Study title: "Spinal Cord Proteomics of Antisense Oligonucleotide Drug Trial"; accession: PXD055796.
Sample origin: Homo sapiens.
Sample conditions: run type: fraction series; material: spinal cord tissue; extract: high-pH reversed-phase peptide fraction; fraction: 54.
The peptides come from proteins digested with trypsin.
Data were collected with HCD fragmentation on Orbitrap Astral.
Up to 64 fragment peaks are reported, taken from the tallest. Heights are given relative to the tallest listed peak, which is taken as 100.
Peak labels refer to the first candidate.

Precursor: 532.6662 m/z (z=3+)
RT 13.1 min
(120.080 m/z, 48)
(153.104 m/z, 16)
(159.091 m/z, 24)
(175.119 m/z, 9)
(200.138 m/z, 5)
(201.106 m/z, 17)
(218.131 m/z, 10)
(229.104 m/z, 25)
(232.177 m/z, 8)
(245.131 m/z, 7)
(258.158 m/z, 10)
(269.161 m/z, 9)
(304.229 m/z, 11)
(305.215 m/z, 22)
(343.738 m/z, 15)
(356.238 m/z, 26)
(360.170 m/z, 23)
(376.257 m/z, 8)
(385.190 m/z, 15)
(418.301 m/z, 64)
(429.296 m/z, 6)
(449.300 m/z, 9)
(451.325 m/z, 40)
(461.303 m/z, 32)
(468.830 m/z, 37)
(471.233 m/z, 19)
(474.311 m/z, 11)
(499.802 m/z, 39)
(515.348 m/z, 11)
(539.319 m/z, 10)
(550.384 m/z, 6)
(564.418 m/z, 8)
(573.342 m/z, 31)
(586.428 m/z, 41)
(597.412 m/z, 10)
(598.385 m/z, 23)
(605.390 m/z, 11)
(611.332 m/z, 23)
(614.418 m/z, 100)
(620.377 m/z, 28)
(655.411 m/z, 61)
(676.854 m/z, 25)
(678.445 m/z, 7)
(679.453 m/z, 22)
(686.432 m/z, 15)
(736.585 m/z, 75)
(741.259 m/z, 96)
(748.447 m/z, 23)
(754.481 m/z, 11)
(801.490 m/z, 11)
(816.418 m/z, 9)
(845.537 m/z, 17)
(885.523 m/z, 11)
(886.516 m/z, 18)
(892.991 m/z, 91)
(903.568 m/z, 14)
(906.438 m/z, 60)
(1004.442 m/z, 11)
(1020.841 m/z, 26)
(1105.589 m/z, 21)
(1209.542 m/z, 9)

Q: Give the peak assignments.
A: b3 614.418; b1 418.301; y3 655.411; immonium F 120.080; a3 586.428; y1 451.325; y2 598.385; cleaved tag 305.215; int(PMVG) 385.190; y4 754.481; y5 885.523; b2 515.348

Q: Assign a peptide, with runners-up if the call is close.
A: [TMTpro]-IPVPMVGFK[TMTpro] [0.99]

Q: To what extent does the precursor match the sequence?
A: The calculated m/z comes out at 532.6661, for an error of +0.1 ppm.

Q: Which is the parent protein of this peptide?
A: Nucleoporin p54 (NUP54, Q7Z3B4), residues 323 to 331.

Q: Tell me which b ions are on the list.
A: b1, b2 and b3.